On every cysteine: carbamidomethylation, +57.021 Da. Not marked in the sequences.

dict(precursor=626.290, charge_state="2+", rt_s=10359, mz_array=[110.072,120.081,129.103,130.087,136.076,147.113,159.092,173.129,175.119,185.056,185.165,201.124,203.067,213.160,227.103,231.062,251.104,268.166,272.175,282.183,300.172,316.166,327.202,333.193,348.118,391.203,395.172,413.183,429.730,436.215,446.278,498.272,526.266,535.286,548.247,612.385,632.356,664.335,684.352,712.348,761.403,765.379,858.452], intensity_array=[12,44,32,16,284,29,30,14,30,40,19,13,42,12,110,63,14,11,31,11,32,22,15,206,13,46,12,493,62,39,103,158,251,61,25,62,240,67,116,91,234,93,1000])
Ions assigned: 147.113 (y1 +K); 333.193 (y2 +W); 446.278 (y3 +I); 632.356 (y4 +W); 761.403 (y5 +E); 858.452 (y6 +P); 429.730 (y6²⁺); 231.062 (b2 +DD); 129.103 (y1-H2O); 130.087 (y1-NH3); 316.166 (y2-NH3); 203.067 (a2); 227.103 (int PE); 272.175 (int WI-CO); 300.172 (int WI); 395.172 (int PEW-H2O); 413.183 (int PEW); 526.266 (int PEWI); 712.348 (int PEWIW); 136.076 (imm(Y)); 159.092 (imm(W))
Top hit: DDYPEWIWK
Match confidence: 99%
Modified residues: none; Calculated monoisotopic mass: 1250.5608 Da; Bond coverage: 7 of 8; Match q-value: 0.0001; Taxon: Toxoplasma gondii; Neutral mass: 1250.565 Da

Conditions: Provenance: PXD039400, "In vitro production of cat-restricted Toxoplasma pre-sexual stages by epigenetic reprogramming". Organisms in this study: Homo sapiens and Toxoplasma gondii RH. Sample conditions: strain: RH AP2XII-1 mAID / AP2XI-2 mAID; material: infected human foreskin fibroblast cells; genotype: AP2XII-1 and AP2XI-2 conditional double knockdown (auxin-inducible degron); treatment: indole-3-acetic acid (AP2 depletion); time: 48 h; medium: DMEM with 10% fetal bovine serum. The digest was prepared with trypsin. The spectra were recorded on Q Exactive HF.